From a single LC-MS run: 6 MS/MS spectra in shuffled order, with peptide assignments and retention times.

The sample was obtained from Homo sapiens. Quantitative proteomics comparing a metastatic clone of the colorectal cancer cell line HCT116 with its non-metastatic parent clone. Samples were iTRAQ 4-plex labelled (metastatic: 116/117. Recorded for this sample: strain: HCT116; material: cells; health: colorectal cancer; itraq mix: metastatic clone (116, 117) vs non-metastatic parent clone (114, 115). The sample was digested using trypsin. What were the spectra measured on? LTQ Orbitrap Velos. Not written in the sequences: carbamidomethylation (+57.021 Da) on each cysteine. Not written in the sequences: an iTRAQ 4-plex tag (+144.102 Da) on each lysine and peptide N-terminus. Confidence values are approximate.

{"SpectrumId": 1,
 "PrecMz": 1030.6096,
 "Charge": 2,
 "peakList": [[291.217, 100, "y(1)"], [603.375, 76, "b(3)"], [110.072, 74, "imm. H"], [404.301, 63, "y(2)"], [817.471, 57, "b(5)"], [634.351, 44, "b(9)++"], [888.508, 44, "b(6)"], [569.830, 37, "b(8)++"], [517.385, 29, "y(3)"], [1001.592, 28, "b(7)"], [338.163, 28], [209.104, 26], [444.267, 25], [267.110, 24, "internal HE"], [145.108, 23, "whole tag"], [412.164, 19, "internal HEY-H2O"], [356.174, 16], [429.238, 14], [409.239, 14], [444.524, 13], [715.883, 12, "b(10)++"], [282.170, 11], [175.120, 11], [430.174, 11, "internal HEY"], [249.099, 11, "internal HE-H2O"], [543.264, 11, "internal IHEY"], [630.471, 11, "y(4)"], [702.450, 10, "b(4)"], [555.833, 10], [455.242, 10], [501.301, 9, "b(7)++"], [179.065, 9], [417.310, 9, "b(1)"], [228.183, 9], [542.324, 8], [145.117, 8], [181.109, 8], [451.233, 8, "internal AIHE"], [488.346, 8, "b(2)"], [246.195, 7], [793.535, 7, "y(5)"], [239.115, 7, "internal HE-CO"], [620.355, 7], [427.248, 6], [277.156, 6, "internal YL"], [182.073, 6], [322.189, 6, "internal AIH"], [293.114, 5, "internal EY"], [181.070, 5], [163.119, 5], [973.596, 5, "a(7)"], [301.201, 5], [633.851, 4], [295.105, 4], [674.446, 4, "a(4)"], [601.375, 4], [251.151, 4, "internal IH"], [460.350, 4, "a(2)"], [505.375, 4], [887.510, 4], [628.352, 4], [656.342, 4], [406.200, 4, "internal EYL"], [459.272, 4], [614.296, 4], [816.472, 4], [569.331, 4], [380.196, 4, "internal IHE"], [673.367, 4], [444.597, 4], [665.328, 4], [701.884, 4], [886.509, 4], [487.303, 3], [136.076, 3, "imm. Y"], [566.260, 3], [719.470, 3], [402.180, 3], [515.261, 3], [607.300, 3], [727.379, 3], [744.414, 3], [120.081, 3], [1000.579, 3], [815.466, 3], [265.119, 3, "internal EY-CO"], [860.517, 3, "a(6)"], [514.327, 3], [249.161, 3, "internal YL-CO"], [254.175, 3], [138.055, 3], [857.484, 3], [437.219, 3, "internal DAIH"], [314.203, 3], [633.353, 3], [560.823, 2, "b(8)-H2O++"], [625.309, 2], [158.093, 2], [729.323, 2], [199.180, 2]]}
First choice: KADVDAIHEYLLLK
Posterior probability: 0.99
Eluted at 77.5 min

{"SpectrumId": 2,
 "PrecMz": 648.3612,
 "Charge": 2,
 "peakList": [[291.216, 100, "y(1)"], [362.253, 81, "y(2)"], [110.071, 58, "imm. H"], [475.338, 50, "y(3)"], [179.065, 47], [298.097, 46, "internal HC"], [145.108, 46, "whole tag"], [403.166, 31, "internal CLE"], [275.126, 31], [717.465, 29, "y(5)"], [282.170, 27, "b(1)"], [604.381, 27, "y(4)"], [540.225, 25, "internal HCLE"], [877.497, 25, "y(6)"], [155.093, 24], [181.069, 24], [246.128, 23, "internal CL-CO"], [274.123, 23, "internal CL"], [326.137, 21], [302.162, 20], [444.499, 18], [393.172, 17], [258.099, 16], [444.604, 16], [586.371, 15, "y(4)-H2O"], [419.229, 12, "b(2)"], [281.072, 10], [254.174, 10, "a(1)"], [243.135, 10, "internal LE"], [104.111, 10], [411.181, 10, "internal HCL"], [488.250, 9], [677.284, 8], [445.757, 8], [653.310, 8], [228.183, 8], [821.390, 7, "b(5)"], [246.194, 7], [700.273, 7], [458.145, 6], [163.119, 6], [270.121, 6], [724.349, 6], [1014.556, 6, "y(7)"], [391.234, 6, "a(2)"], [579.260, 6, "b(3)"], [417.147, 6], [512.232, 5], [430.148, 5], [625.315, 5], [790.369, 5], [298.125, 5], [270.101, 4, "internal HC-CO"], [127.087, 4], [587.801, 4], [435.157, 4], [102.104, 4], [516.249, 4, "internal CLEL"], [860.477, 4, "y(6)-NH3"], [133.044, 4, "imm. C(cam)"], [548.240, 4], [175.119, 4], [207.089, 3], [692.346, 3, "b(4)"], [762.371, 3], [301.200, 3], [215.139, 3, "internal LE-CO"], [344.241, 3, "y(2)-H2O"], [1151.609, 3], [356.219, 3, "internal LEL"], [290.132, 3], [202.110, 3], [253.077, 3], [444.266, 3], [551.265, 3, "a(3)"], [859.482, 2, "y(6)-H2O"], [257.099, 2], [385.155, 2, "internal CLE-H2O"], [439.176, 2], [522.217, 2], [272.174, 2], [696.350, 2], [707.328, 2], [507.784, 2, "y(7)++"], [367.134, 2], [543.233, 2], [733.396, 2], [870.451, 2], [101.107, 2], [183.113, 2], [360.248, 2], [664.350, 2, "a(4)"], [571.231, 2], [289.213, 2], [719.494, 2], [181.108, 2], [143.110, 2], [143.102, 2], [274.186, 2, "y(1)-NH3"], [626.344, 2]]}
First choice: HHCLELAK
Posterior probability: 0.99
Eluted at 18.5 min

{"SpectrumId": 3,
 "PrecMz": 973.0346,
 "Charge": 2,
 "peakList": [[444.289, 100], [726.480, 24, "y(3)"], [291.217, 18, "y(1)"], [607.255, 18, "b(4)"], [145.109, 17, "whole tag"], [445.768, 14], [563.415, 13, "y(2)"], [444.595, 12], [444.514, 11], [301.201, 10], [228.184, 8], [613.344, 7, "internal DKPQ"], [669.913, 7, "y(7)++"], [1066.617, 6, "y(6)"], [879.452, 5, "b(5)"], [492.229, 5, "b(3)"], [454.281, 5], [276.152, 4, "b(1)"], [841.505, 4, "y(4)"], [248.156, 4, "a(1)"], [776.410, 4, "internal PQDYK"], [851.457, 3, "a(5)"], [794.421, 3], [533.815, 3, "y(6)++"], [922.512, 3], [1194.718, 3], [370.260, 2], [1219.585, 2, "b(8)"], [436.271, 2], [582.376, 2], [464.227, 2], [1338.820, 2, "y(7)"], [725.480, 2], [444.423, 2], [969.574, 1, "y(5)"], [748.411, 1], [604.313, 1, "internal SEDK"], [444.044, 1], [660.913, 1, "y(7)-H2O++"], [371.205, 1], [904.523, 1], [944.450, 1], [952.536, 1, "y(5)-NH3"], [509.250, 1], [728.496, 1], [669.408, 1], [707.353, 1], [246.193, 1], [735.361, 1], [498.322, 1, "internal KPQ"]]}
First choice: MSEDKPQDYKK
Posterior probability: 0.99
Eluted at 22.1 min

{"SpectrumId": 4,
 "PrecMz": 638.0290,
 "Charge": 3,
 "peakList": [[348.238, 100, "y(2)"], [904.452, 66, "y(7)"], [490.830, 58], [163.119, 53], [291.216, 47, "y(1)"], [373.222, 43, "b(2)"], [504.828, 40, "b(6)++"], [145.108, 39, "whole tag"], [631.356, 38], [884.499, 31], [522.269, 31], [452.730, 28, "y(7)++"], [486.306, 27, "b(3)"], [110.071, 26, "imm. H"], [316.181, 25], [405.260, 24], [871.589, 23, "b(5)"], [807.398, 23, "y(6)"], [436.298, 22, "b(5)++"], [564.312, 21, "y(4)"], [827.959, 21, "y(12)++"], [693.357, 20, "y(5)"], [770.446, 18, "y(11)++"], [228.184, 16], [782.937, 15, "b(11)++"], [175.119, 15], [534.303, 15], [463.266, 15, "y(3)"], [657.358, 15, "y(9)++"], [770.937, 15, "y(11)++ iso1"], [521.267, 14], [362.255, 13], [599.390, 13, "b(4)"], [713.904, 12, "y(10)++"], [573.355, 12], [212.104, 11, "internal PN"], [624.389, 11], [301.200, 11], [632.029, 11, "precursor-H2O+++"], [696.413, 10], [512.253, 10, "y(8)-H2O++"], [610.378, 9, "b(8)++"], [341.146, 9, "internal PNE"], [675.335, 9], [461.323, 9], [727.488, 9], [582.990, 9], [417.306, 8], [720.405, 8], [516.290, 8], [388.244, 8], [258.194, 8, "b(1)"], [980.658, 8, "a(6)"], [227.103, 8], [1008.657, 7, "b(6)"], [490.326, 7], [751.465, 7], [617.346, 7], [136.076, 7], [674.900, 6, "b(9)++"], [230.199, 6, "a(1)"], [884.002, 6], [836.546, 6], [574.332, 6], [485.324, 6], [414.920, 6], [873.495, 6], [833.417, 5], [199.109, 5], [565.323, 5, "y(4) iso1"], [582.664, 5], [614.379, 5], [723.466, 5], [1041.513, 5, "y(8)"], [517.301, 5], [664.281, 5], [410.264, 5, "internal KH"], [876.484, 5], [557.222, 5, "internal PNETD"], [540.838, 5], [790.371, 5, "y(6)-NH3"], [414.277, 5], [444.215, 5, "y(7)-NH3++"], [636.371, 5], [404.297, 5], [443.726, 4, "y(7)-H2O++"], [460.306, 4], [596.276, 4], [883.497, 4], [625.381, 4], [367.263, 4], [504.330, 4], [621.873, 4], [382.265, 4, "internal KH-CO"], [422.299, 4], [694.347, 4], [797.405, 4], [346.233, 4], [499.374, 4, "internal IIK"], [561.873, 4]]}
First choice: IDIIKHPNETDGK
Posterior probability: 0.99
Eluted at 36.5 min

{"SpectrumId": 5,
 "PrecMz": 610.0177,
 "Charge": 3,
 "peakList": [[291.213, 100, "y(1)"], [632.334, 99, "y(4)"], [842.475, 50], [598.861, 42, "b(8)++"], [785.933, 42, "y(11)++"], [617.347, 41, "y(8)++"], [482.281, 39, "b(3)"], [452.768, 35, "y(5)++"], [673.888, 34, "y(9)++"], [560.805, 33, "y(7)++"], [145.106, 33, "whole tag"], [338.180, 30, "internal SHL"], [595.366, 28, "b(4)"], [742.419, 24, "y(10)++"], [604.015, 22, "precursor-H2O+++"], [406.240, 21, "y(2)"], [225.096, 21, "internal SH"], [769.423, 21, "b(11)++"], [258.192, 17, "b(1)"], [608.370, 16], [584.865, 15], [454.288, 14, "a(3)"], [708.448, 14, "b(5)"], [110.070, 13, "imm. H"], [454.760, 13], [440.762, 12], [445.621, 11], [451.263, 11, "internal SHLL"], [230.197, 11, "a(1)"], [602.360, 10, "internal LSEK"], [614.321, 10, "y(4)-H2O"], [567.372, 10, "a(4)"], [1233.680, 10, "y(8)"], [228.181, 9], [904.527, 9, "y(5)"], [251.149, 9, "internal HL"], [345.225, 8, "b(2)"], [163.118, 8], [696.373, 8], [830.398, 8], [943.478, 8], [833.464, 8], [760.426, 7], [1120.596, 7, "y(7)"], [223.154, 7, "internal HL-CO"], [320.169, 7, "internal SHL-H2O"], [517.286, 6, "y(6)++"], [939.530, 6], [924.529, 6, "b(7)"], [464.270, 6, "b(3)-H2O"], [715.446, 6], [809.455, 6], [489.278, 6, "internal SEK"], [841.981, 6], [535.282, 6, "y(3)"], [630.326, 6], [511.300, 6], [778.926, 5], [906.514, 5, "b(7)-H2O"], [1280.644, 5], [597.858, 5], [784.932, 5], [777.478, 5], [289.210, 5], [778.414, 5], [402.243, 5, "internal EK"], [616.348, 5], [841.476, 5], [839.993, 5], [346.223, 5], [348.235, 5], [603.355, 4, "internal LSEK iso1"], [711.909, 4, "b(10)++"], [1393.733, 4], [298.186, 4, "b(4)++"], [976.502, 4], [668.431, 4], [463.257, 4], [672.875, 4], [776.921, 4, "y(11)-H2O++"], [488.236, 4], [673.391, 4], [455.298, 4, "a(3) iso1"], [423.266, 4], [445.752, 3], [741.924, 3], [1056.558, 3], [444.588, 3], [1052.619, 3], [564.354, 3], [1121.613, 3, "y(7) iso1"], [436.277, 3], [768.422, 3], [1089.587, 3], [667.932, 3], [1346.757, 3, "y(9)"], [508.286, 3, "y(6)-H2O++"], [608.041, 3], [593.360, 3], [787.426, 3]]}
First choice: LSHLLSEKPEDK
Posterior probability: 0.99
Eluted at 44.5 min

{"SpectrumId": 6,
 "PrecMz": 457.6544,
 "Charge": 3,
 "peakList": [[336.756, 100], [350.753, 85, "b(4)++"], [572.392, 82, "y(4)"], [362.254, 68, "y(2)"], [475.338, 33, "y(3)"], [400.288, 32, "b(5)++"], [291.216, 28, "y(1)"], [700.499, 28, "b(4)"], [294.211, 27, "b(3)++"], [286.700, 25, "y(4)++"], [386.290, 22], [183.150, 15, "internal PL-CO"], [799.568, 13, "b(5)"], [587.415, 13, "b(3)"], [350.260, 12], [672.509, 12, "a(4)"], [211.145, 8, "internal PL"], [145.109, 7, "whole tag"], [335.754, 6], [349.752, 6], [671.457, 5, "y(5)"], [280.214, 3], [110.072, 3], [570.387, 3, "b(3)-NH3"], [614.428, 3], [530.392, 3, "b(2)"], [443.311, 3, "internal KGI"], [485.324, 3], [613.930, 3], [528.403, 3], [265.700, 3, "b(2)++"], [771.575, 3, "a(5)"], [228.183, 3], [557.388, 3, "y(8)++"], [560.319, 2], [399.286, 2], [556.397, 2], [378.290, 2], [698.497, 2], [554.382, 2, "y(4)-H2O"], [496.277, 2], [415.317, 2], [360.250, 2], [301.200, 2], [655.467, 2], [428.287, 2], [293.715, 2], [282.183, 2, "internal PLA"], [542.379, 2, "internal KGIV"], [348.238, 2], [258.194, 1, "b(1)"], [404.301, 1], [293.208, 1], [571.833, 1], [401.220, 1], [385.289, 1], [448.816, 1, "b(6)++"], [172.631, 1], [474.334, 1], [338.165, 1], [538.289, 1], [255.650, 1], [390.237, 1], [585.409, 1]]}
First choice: LKGIVPLAK
Posterior probability: 0.99
Eluted at 54.7 min